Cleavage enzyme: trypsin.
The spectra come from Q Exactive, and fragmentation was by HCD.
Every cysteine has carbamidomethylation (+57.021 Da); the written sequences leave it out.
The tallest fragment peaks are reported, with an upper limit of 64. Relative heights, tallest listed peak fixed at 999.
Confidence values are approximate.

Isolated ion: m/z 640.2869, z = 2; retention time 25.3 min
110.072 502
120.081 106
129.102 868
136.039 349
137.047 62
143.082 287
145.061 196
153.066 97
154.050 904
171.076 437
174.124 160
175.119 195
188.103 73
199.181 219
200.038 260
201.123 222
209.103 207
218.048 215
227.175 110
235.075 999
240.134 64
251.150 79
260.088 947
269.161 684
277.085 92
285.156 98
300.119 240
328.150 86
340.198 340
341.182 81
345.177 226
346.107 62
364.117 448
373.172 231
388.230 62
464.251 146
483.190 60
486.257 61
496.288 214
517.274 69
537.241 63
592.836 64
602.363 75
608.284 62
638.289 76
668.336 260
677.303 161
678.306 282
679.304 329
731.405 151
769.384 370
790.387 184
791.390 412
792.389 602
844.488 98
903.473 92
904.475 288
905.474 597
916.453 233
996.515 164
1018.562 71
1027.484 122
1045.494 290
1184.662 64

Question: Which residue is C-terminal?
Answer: L/I (leucine or isoleucine).

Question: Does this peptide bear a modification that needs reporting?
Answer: Yes. The peptide carries the following: oxidation on M2.

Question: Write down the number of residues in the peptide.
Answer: A total of 12 residues.

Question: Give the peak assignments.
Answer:
* 110.072 = immonium H
* 120.081 = immonium F
* 171.076 = b2-CH4SO
* 235.075 = b2
* 251.150 = y2-H2O
* 269.161 = y2
* 300.119 = b3-CH4SO
* 340.198 = y3
* 346.107 = b3-H2O
* 364.117 = b3
* 496.288 = y5
* 608.284 = prec-CH4SO²⁺
* 668.336 = y7
* 769.384 = y8
* 916.453 = y9
* 1027.484 = y10-H2O
* 1045.494 = y10

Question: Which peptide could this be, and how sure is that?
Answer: SM[Oxidation]EFTGDGVAHL, secure

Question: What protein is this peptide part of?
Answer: 3-isopropylmalate dehydratase large subunit (leuC, A3DHI4, Acetivibrio thermocellus), residues 195 to 206.